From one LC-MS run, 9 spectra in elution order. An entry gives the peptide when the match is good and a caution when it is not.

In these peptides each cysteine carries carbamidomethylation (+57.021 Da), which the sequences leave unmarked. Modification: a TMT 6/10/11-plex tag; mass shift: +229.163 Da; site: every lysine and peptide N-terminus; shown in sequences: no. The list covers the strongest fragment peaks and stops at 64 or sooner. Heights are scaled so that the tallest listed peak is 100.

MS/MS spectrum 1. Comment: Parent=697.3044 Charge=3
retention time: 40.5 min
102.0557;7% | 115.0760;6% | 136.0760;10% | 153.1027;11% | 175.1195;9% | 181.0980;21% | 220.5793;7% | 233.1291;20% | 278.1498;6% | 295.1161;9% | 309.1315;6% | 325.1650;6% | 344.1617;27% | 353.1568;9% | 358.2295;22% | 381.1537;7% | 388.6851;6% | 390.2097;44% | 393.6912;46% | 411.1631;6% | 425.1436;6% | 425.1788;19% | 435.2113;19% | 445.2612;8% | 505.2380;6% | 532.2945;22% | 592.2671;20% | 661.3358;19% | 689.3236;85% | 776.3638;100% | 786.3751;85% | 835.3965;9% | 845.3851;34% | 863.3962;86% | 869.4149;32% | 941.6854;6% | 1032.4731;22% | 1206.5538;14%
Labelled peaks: y1 175.1195, y3 390.2097, y4 505.2380, y5 592.2671, y6 689.3236, y7 786.3751, y7^2 393.6912, b1 358.2295, b2 445.2612, b3 532.2945, b4 661.3358, b5 776.3638, b6 863.3962, y8-H3PO4 869.4149, y8-H3PO4^2 435.2113, y9-H3PO4 1032.4731, b6-H2O 845.3851, b9-H3PO4 1206.5538, a6 835.3965, immonium E 102.0557, immonium Y 136.0760
Call: QSSEDSPYT(ph)PPSDSQR (very high, 98%)
Share of listed intensity explained: 80%
Organism: Mus musculus
Measured neutral mass: 2088.891 Da

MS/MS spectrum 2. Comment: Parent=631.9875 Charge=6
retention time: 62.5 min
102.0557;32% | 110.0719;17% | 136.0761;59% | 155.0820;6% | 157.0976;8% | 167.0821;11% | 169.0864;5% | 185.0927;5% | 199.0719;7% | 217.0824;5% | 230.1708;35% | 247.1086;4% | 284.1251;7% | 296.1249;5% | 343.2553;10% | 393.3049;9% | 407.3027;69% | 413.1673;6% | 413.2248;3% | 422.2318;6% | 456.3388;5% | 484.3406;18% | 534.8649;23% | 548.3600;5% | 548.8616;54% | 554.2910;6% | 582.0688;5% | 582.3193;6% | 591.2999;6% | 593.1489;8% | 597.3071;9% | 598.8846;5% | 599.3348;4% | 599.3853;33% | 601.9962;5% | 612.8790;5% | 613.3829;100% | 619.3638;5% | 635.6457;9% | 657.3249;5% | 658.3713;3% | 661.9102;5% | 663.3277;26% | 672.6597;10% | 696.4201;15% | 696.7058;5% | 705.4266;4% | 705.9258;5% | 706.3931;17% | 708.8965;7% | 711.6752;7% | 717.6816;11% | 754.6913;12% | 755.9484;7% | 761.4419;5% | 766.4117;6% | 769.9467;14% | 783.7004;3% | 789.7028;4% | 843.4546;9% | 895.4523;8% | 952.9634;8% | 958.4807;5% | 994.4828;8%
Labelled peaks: y3 619.3638, y4 706.3931, y5 843.4546, y5^2 422.2318, y6 958.4807, y7^2 658.3713, y8^2 708.8965, y9^2 766.4117, y10^3 554.2910, y11^2 895.4523, y11^3 597.3071, y12^2 952.9634, y12^3 635.6457, b1 343.2553, b2 456.3388, b3^2 407.3027, b5^2 484.3406, b6^2 548.8616, b7^2 613.3829, b8^2 661.9102, b9^2 705.4266, b10^2 769.9467, y5-H2O^2 413.2248, y13-H2O^2 994.4828, b9-H2O^2 696.4201, internal PG 155.0820, internal PS-CO 157.0976, internal PS-H2O 167.0821, internal PS 185.0927, internal SE-H2O 199.0719, internal SE 217.0824, internal PGE 284.1251, internal PGEE 413.1673, immonium E 102.0557, immonium H 110.0719, immonium Y 136.0761, cleaved tag 230.1708, b9^2 iso1 705.9258
Call: LLKPGEEPSEY(ph)TDEEDTKDHSKQD (moderate, 70%); alternatively LLKPGEEPSEYT(ph)DEEDTKDHSKQD (very low, 25%)
Positional isomers that this scan does not fully resolve.
Organism: Mus musculus
Measured neutral mass: 3785.881 Da

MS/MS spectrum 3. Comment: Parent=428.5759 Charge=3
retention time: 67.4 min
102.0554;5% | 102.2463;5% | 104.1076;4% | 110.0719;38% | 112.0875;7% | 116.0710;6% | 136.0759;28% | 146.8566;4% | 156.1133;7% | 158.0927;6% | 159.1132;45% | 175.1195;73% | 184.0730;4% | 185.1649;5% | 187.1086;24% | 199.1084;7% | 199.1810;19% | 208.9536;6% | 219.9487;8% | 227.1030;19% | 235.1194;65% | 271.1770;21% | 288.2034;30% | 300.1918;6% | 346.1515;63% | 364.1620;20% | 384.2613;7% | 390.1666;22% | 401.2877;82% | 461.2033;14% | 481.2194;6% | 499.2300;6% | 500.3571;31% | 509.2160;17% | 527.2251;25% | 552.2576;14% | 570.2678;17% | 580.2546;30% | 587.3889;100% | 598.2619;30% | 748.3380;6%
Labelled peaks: y1 175.1195, y2 288.2034, y3 401.2877, y1-NH3 158.0927, y2-NH3 271.1770, y3-NH3 384.2613, immonium R-NH3 112.0875
Call: T(ph)TSQRLLR (low, 55%); alternatively TT(ph)SQRLLR (very low, 20%); alternatively TTS(ph)QRLLR (very low, 15%)
Positional isomers that this scan does not fully resolve.
Organism: Mus musculus
Measured neutral mass: 1282.706 Da

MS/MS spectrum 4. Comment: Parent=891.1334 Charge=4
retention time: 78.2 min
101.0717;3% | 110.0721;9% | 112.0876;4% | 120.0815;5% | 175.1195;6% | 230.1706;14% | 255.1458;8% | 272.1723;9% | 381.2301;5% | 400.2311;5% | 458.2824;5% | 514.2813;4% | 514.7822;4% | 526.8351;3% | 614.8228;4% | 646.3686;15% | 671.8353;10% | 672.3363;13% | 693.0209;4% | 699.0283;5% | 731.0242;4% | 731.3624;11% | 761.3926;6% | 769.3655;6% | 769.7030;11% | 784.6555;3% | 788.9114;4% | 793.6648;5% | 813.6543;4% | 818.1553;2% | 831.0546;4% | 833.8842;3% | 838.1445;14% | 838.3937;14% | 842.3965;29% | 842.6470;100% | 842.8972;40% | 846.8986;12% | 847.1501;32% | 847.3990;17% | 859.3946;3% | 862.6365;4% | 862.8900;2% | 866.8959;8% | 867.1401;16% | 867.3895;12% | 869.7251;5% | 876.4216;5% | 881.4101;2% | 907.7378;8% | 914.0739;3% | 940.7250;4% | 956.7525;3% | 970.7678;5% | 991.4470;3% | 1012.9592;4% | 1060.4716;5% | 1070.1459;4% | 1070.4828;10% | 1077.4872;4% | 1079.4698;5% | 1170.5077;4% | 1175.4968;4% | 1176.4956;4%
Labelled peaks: y1 175.1195, y2 272.1723, y3 400.2311, y5 646.3686, y6 761.3926, y7 876.4216, y8 991.4470, b2 458.2824, b4^2 381.2301, b6^2 514.2813, b9^2 671.8353, y2-NH3 255.1458, y7-NH3 859.3946, y9-H3PO4 1060.4716, y10-H3PO4 1175.4968, immonium Q 101.0717, immonium H 110.0721, immonium R-NH3 112.0876, immonium F 120.0815, cleaved tag 230.1706, b6^2 iso1 514.7822, b9^2 iso1 672.3363, y10-H3PO4 iso1 1176.4956
Call: VEFRHEAEDCKFS(ph)DDS(ph)DDDFVQPR (very high, 99%)
Share of listed intensity explained: 26%
Organism: Mus musculus
Measured neutral mass: 3560.504 Da

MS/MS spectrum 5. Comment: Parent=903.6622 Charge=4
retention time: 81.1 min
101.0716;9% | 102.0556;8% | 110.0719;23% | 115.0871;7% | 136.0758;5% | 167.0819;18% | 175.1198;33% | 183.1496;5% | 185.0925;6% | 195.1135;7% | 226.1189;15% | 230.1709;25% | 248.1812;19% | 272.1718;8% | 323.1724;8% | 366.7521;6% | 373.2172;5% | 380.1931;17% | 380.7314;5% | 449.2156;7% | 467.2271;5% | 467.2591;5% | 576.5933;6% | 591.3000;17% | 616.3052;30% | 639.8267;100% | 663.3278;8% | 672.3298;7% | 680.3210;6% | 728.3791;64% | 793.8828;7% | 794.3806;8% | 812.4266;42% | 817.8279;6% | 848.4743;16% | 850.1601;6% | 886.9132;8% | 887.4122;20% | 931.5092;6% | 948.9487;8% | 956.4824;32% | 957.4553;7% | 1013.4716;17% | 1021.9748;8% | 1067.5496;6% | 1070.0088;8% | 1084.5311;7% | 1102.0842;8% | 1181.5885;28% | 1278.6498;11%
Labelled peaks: y1 175.1198, y5 616.3052, y7 812.4266, y9 956.4824, y10 1084.5311, y11 1181.5885, y11^2 591.3000, y12 1278.6498, y12^2 639.8267, b5-H3PO4 728.3791, b10-H3PO4^2 663.3278, internal SP-H2O 167.0819, internal SP 185.0925, internal PP 195.1135, internal PQ 226.1189, internal PPQ 323.1724, internal EHI 380.1931, internal PPQGS 467.2271, immonium Q 101.0716, immonium E 102.0556, immonium H 110.0719, cleaved tag 230.1709
Call: TGEQT(ph)PPHEHICLS(ph)DELPPQGSPVPTQDR (high, 85%); alternatively another sequence or form (very low, 15%)
Share of listed intensity explained: 69%
Organism: Mus musculus
Measured neutral mass: 3610.620 Da

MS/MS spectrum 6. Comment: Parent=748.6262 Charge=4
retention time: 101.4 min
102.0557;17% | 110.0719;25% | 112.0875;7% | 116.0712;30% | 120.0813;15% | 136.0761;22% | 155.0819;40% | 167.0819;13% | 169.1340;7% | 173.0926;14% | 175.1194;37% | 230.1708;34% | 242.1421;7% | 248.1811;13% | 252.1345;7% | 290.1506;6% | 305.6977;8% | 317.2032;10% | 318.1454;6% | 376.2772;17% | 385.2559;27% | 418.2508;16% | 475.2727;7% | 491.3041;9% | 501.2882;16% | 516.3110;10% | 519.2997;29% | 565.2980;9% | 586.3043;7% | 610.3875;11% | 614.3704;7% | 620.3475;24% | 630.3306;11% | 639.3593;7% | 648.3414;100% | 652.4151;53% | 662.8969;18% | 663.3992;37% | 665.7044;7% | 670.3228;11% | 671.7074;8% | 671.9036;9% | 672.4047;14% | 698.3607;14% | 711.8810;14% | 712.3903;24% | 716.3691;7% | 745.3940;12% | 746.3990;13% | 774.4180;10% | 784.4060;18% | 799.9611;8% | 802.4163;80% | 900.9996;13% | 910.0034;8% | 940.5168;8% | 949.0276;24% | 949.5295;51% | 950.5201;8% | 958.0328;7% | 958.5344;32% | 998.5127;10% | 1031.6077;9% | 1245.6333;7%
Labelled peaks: y1 175.1194, y3 385.2559, y6 652.4151, y10^2 565.2980, y13^2 711.8810, b1 317.2032, b2 418.2508, b3 519.2997, b4 648.3414, b5 745.3940, b6 802.4163, y10-H3PO4 1031.6077, y10-H3PO4^2 516.3110, y12-H3PO4^2 614.3704, y13-H3PO4^2 662.8969, y14-H3PO4^2 746.3990, b3-H2O 501.2882, b4-H2O 630.3306, b6-H2O 784.4060, a3 491.3041, a4 620.3475, a6 774.4180, internal PG 155.0819, internal PGP 252.1345, internal PGY 318.1454, immonium E 102.0557, immonium R-NH3 112.0875, immonium Y 136.0761, cleaved tag 230.1708
Call: STTEPGPPGYSVS(ph)PPVPGRS(ph)PGLPIR (high, 95%)
Share of listed intensity explained: 58%
Organism: Mus musculus
Measured neutral mass: 2990.476 Da

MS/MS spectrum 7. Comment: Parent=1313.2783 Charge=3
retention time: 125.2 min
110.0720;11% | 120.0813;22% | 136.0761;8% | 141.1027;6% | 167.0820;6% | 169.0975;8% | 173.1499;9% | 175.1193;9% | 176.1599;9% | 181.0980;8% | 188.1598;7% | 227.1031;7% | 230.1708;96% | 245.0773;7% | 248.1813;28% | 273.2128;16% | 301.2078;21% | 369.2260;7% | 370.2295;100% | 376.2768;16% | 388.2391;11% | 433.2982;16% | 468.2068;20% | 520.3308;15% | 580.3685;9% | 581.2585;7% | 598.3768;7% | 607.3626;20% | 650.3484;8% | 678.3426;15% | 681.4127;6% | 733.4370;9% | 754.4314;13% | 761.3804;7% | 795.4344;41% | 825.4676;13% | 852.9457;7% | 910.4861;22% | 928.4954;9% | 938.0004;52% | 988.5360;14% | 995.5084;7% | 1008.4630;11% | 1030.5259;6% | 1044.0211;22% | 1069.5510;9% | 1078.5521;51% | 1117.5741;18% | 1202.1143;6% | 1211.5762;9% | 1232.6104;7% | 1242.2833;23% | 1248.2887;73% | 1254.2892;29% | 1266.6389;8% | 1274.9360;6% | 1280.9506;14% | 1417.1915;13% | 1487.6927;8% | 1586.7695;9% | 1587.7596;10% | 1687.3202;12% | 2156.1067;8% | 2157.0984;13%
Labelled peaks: y1 376.2768, y2 433.2982, y3 520.3308, y4 607.3626, y5 754.4314, y6 825.4676, y7 988.5360, y8 1117.5741, y9 1232.6104, y10^2 795.4344, y11^2 852.9457, y13^2 938.0004, y14^2 995.5084, b1 301.2078, b2 468.2068, b4 678.3426, b7 1008.4630, y16-H3PO4 2156.1067, y16-H3PO4^2 1078.5521, b2-H3PO4 370.2295, b4-H3PO4 580.3685, b5-H3PO4 681.4127, b5-H2O 761.3804, b7-H3PO4 910.4861, b10-H3PO4 1211.5762, b12-H3PO4 1487.6927, b13-H3PO4 1586.7695, a1 273.2128, a4 650.3484, internal ED 245.0773, immonium F 120.0813, immonium Y 136.0761, cleaved tag 230.1708, b13-H3PO4 iso1 1587.7596, y16-H3PO4 iso1 2157.0984
Call: AS(ph)PITNDGEDEFVPS(ph)DGLDKDEYAFSSGK (very high, 99%)
Share of listed intensity explained: 65%
Organism: Mus musculus
Measured neutral mass: 3936.813 Da

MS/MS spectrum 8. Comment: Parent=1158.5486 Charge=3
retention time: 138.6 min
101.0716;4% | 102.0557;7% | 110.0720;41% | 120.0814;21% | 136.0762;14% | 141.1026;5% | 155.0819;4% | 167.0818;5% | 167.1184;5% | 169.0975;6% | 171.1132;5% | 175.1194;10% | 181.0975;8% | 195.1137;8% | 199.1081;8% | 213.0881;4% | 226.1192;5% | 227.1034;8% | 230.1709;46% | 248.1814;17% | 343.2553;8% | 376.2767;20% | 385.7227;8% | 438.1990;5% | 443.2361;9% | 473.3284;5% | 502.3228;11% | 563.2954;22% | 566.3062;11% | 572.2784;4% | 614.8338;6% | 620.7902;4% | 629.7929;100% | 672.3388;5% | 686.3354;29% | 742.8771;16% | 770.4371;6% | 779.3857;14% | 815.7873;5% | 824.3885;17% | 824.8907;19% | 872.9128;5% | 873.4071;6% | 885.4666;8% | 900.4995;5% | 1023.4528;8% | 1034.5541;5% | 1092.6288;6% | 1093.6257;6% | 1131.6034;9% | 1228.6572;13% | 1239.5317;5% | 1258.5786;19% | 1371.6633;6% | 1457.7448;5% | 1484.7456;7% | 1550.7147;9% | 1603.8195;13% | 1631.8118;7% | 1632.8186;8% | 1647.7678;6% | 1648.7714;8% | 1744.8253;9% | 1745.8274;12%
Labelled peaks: y1 175.1194, y5 563.2954, b5 770.4371, b5^2 385.7227, b6 885.4666, b6^2 443.2361, b8^2 572.2784, b9 1258.5786, b9^2 629.7929, b10 1371.6633, b10^2 686.3354, b11 1484.7456, b11^2 742.8771, b12 1631.8118, y7-H3PO4 779.3857, y9-H3PO4 1023.4528, y11-H3PO4 1239.5317, y14-H3PO4 1550.7147, y15-H3PO4 1647.7678, y15-H3PO4^2 824.3885, y16-H3PO4 1744.8253, y16-H3PO4^2 872.9128, b9-H2O^2 620.7902, a12 1603.8195, internal PA-CO 141.1026, internal PP-CO 167.1184, internal PA 169.0975, internal TP-CO 171.1132, internal TP-H2O 181.0975, internal PP 195.1137, internal TP 199.1081, immonium E 102.0557, immonium F 120.0814, cleaved tag 230.1709, y15-H3PO4^2 iso1 824.8907, y16-H3PO4^2 iso1 873.4071, b12 iso1 1632.8186, y15-H3PO4 iso1 1648.7714, y16-H3PO4 iso1 1745.8274
Call: RTPADDEEDILFPPPTLTDEDFS(ph)PFGSR (very high, 99%)
Share of listed intensity explained: 69%
Organism: Mus musculus
Measured neutral mass: 3472.624 Da

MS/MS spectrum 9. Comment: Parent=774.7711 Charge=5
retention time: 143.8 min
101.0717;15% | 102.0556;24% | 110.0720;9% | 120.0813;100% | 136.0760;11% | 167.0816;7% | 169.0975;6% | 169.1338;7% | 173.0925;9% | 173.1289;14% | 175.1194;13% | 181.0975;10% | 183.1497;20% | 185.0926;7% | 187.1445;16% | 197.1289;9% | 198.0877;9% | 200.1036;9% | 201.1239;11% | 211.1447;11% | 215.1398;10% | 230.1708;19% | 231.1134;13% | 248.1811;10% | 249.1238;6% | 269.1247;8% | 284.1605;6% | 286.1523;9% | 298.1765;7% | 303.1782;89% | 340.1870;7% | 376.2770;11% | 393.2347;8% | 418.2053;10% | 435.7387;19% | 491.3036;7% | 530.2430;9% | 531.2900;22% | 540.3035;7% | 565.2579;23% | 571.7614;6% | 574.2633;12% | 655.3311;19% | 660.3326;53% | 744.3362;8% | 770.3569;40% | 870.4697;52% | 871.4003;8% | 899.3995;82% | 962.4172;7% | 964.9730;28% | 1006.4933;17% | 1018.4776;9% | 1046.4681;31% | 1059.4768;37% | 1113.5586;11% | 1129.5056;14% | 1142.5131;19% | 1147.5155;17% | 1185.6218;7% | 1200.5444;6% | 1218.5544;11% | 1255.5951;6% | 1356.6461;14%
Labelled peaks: y1 175.1194, y2 303.1782, y3 418.2053, y4 531.2900, y5 660.3326, y7 870.4697, y7^2 435.7387, y10 1185.6218, y16^2 964.9730, b1 393.2347, b2 540.3035, b3 655.3311, b4 770.3569, b5 899.3995, b6 1046.4681, b7 1147.5155, b8 1218.5544, y2-NH3 286.1523, y17-H3PO4^2 1006.4933, y19-H3PO4^2 1113.5586, b7-H2O 1129.5056, b8-H2O 1200.5444, a5 871.4003, a6 1018.4776, internal TA 173.0925, internal SI-CO 173.1289, internal PL-CO 183.1497, internal IT-CO 187.1445, internal IT-H2O 197.1289, internal AQ 200.1036, internal SI 201.1239, internal PL 211.1447, internal IT 215.1398, internal FT-H2O 231.1134, internal FT 249.1238, internal PLE 340.1870, internal PPDRYD 744.3362, immonium Q 101.0717, immonium E 102.0556, immonium F 120.0813, immonium Y 136.0760, cleaved tag 230.1708
Call: YFDDEFTAQSITIT(ph)PPDRYDSLDPLELDQR (high, 95%)
Share of listed intensity explained: 79%
Organism: Mus musculus
Measured neutral mass: 3868.819 Da

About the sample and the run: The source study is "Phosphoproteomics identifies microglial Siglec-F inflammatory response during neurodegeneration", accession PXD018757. organism=Mus musculus. Recorded for this sample: method: TMT labelled, phosphopeptide enrichment, LC-MS/MS. For digestion, trypsin was used. Note that fragmentation was by HCD.